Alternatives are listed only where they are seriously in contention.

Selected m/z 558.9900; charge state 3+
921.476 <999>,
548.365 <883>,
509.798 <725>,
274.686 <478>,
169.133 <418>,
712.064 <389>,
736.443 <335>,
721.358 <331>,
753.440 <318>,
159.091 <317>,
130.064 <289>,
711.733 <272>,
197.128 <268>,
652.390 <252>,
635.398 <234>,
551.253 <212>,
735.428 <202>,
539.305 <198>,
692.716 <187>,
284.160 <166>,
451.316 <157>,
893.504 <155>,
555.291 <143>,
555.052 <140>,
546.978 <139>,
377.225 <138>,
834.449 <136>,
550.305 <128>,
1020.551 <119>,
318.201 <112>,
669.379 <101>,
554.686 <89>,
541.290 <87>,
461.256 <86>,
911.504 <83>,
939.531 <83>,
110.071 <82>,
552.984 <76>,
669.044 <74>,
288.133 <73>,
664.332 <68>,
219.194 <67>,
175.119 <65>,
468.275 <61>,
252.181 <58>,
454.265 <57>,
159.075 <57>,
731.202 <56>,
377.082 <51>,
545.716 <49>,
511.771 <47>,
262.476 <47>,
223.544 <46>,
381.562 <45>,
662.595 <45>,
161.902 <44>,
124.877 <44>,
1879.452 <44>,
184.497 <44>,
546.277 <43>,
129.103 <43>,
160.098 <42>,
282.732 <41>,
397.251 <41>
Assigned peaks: 451.316: y1, 548.365: y2, 274.686: y2^2+, 635.398: y3, 318.201: y3^2+, 736.443: y4, 468.275: b1, 539.305: b2, 652.390: b3, 753.440: b4, 939.531: b5, 735.428: b4-18, 552.984: precursor-18^3+, 159.091: imm(W)
Candidate: [iTRAQ8plex]-YAITWTSPK[iTRAQ8plex]
Posterior probability: 0.99
PTMs: an iTRAQ 8-plex tag on the N-terminus and an iTRAQ 8-plex tag on K9; Precursor mass error: -7.2 ppm; Matched intensity: 34%; Bonds covered: 8 of 8; Neutral mass: 1673.948 Da; Order not fixed by the main ion series: none

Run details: The sample was obtained from Phaeodactylum tricornutum. Recorded for this sample: material: cells; fraction: fraction 2. Spectra were acquired on LTQ Orbitrap Velos.